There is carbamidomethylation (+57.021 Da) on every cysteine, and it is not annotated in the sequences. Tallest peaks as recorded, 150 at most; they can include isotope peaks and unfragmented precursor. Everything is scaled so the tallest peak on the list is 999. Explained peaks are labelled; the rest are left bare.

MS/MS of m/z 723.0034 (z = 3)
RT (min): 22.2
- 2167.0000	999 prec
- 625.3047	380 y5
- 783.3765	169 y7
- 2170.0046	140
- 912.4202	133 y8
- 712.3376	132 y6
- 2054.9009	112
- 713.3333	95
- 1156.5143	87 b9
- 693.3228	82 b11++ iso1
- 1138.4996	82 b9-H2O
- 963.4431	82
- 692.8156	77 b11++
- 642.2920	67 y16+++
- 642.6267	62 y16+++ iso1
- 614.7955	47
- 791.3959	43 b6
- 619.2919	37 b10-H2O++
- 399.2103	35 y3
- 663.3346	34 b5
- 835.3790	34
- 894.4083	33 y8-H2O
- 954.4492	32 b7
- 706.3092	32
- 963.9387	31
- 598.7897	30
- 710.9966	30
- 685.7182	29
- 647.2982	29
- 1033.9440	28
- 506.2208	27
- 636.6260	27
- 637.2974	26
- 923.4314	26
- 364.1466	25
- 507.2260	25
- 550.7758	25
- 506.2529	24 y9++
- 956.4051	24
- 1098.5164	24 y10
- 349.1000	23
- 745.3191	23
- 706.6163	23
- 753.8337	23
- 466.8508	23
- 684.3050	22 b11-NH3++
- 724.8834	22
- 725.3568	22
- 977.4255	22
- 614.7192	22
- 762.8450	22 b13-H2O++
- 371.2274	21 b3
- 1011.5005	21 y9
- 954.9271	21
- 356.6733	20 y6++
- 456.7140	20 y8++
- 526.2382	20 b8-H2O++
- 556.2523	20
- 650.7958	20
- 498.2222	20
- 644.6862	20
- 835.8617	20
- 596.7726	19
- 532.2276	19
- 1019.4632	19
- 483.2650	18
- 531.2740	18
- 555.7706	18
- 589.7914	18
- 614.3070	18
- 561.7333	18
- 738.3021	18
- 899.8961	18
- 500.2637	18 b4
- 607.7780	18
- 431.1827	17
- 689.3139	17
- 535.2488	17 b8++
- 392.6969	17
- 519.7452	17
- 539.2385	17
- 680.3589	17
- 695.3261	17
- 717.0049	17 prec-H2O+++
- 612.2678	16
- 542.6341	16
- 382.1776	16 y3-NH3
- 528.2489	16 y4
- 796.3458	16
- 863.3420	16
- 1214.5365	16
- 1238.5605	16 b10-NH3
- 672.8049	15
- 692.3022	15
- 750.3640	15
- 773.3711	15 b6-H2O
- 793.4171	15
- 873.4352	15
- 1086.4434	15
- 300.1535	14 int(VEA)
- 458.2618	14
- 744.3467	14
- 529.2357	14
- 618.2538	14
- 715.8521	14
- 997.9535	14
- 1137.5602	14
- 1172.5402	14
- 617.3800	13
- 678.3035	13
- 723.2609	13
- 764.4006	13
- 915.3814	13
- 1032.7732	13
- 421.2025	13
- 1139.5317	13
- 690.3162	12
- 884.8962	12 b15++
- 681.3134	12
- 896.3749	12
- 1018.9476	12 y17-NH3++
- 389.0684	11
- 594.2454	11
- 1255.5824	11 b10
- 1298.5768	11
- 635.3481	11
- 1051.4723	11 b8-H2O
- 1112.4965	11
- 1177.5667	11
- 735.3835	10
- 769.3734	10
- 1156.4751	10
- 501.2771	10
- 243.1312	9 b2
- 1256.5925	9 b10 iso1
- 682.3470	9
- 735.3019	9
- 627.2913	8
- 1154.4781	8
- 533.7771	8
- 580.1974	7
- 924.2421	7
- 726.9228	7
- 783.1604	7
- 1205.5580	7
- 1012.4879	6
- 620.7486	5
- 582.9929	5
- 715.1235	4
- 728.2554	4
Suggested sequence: IEKEYQYDSVEASPESHR, probability 99%
Modifications: none
Chemical formula: C93H139N25O35
Theoretical neutral mass: 2165.9865 Da
Precursor error: +0.8 ppm
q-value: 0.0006
From protein: Molybdate transport system ATP-binding protein (SAMN05444388_10432, A0A1M5M387)
Organism: Flavobacterium johnsoniae
Precursor neutral mass: 2165.988 Da
Termini: one end was not made by the enzyme

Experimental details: Organism: Flavobacterium johnsoniae. Experimental condition: medium: CYE medium. Protease for the digest: trypsin. Instrument used: timsTOF Pro.